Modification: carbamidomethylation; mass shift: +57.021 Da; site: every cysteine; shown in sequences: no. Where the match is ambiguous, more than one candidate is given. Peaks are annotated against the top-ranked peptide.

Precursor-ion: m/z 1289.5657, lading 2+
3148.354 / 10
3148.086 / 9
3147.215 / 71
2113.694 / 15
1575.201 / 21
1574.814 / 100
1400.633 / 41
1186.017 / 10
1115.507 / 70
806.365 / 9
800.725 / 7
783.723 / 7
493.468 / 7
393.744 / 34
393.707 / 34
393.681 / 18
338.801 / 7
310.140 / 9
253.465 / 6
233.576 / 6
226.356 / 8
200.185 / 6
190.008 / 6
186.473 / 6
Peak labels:
mz,ion
806.365,y6+
1115.507,y9+
1400.633,y12+
310.140,int(PPD)
Putative peptide: SYFDTVSSAGYPTSPPDFSDYFK
Posterior probability: 60%
Observed mass: 2577.117 Da

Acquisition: This one is from Schistosoma mansoni. The proteins were cleaved with trypsin. Instrument | Q Exactive HF.